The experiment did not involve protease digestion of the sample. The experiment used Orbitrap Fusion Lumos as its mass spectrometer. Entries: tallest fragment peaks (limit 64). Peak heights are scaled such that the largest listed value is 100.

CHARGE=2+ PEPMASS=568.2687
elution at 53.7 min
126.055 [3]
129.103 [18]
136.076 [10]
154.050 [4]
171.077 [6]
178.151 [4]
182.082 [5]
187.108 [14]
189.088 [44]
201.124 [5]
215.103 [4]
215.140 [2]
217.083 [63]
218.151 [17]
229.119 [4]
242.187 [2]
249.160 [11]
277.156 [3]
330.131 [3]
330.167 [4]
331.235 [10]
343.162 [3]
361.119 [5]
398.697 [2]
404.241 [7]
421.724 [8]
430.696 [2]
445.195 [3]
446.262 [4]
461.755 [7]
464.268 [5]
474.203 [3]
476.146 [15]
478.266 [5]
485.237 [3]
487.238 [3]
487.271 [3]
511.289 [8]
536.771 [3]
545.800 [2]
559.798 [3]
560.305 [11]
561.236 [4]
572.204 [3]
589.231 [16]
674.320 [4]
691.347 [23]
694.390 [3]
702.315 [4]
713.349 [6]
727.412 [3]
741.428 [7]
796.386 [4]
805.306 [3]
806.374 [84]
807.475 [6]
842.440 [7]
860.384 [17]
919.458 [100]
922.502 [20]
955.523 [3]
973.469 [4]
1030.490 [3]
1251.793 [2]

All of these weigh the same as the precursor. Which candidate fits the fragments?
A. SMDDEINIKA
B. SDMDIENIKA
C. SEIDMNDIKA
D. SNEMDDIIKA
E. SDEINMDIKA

C = SEIDMNDIKA.

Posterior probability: 99%
Identified fragments: 218.151 [y2], 331.235 [y3], 446.262 [y4], 560.305 [y5], 691.347 [y6], 806.374 [y7], 919.458 [y8], 217.083 [b2], 330.167 [b3], 445.195 [b4], 805.306 [b7], 201.124 [y2-NH3], 674.320 [y6-NH3], 1030.490 [y9-H2O], 189.088 [a2], 229.119 [int(ID)], 242.187 [int(IK)], 343.162 [int(NDI)], 361.119 [int(DMN)], 474.203 [int(IDMN)], 476.146 [int(DMND)]
Likely co-fragmented peptide: DVDIRKDLY [z=2] - 182.082 [y1], 215.103 [b2], 330.131 [b3], 694.390 [y5], 727.412 [b6], 807.475 [y6], 842.440 [b7], 922.502 [y7], 955.523 [b8]